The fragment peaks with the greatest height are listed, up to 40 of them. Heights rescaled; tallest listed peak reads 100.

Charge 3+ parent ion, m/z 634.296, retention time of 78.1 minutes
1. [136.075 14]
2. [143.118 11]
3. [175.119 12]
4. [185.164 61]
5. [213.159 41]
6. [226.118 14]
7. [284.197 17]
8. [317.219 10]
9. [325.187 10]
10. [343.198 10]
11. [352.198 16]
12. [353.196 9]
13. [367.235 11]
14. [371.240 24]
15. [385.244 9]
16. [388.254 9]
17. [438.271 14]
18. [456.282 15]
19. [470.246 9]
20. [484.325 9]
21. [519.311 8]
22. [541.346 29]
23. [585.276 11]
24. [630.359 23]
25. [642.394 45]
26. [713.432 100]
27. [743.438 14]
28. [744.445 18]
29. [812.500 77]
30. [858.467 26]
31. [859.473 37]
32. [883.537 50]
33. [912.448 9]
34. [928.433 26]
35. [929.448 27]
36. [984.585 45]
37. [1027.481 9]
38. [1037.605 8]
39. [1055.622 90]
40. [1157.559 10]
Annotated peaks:
175.119	y1 +R
470.246	y4 +TGH
585.276	y5 +D
1027.481	y9
Best hit: VSELC[+57.0215]GLDVDDIDTGHR, probability 0.90
Mods: carbamidomethylation on C5
Chemical formula: C77H125N23O31S
Theoretical neutral mass: 1899.8633 Da
Share of listed intensity explained: 4%
Backbone bonds with an ion: 4 of 16
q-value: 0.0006
From protein: Tyrosine recombinase XerC (xerC, P9WF35)
Residues: 150-166
Taxon: Mycobacterium tuberculosis
Likely co-fragmented peptide: LVATAVATGLPVR (2+), giving b2 213.159, b3 284.197, y3 371.240, b4 385.244, b5 456.282, y4 484.325, y5 541.346, y6 642.394, y7 713.432, y8 812.500, y9 883.537, y10 984.585, y11 1055.622

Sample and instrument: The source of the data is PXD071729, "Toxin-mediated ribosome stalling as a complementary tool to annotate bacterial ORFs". The material is from Mycobacterium tuberculosis H37Rv. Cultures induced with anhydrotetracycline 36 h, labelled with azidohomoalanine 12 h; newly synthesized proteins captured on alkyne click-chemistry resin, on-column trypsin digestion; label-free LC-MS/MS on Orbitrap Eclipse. The digestion used trypsin. Data were collected on Orbitrap Eclipse.